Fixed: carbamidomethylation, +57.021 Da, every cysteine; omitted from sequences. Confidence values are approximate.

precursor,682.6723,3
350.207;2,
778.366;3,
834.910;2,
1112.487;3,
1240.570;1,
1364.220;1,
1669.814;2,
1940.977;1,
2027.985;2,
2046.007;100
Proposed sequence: K[hydroxyisobutyryl]YLESVKPFANEDEYK
Confidence in the match: possible, 40%
Observed mass: 2044.995 Da
Fragment ions:
350.207;2 [a2],
778.366;3 [y13^2+],
834.910;2 [y14^2+],
1112.487;3 [y9],
1240.570;1 [y10],
1364.220;1 [none],
1669.814;2 [none],
1940.977;1 [none],
2027.985;2 [none],
2046.007;100 [p]

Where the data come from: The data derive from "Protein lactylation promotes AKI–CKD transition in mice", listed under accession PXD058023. The analysed material came from Mus musculus. Experimental condition: material: kidney. Proteolysis: trypsin. The data come from timsTOF Pro. Peaks come from MaxQuant's processed lists, in which most multiply charged fragments are given as 1+.